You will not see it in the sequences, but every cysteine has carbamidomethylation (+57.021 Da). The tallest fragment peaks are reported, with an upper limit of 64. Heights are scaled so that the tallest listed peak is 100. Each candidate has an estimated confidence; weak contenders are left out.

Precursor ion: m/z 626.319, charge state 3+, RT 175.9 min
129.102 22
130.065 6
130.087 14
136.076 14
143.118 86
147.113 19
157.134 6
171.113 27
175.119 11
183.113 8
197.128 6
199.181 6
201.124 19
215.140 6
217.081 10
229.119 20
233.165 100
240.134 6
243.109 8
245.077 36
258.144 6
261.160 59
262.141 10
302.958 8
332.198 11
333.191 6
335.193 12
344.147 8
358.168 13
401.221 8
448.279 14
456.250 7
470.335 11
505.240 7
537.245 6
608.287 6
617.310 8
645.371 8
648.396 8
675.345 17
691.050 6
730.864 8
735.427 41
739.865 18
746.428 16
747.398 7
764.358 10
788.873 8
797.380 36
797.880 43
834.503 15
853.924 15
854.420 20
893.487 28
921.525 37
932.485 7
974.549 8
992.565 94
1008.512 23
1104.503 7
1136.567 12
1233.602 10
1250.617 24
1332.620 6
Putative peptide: GLIDEVNQDFTNRIN[+0.9840]K
Match probability: 80%
Also possible: GLIDEVNQDFTN[+0.9840]RINK (20%)
The site of the modification is ambiguous.
Protein match: Fibrinogen alpha chain (FGA, P02671)
Precursor neutral mass: 1875.935 Da
Fragment matches (best match):
129.102 22 y1-H2O
130.065 6 ?
130.087 14 y1-NH3
136.076 14 ?
143.118 86 a2
147.113 19 y1
157.134 6 ?
171.113 27 b2
175.119 11 ?
183.113 8 ?
197.128 6 ?
199.181 6 ?
201.124 19 ?
215.140 6 ?
217.081 10 ?
229.119 20 ?
233.165 100 ?
240.134 6 ?
243.109 8 ?
245.077 36 ?
258.144 6 ?
261.160 59 ?
262.141 10 y2
302.958 8 ?
332.198 11 ?
333.191 6 ?
335.193 12 ?
344.147 8 int. DEV
358.168 13 ?
401.221 8 ?
448.279 14 ?
456.250 7 ?
470.335 11 ?
505.240 7 ?
537.245 6 ?
608.287 6 ?
617.310 8 ?
645.371 8 y5
648.396 8 ?
675.345 17 y11(2+)
691.050 6 ?
730.864 8 y12-H2O(2+)
735.427 41 ?
739.865 18 y12(2+)
746.428 16 ?
747.398 7 ?
764.358 10 ?
788.873 8 y13-NH3(2+)
797.380 36 y13(2+)
797.880 43 y13(2+) 13C
834.503 15 ?
853.924 15 y14(2+)
854.420 20 y14(2+) 13C
893.487 28 y7
921.525 37 ?
932.485 7 ?
974.549 8 ?
992.565 94 ?
1008.512 23 y8
1104.503 7 ?
1136.567 12 y9
1233.602 10 ?
1250.617 24 y10
1332.620 6 ?

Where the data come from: Species sampled: Homo sapiens. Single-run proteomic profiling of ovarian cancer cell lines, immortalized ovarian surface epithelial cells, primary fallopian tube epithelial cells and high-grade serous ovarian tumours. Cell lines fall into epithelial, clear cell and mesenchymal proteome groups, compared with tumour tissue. Experimental condition: material: high-grade serous ovarian tumour tissue; clinical group: high-grade serous ovarian cancer. The protease used was trypsin. Fragmentation method: HCD.